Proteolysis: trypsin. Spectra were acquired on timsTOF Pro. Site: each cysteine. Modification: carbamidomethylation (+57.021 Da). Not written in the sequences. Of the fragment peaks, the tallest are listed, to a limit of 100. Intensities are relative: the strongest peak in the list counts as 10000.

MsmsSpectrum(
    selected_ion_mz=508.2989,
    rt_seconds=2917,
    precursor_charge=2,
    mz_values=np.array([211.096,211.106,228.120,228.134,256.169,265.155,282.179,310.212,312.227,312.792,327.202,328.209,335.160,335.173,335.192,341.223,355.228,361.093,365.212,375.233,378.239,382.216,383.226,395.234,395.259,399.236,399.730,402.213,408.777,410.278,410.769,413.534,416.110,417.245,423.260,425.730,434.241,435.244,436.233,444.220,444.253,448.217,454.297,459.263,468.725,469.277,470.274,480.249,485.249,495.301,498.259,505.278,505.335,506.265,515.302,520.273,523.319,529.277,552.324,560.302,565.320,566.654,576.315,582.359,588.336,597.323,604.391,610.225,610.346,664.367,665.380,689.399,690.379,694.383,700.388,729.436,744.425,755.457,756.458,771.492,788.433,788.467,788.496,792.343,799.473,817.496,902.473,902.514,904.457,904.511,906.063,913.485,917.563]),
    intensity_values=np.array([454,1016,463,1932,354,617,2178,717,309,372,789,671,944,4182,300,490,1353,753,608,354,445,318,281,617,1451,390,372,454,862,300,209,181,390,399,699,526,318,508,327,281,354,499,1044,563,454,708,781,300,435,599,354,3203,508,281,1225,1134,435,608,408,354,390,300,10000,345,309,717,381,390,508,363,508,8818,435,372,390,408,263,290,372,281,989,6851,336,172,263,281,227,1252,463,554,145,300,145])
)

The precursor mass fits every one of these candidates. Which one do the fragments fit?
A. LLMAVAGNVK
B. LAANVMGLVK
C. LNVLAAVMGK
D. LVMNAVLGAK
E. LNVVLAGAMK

Answer: C (LNVLAAVMGK). Matched b and y fragment ions: 2 for A, 3 for B, 10 for C, 2 for D and 5 for E.

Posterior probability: 0.99
Peak labels:
576.315 → y6
689.399 → y7
788.467 → y8
335.173 → y3
505.278 → y5
228.134 → b2
902.514 → y9
211.106 → b2-NH3
327.202 → b3
423.260 → b4-NH3
582.359 → b6
434.241 → y4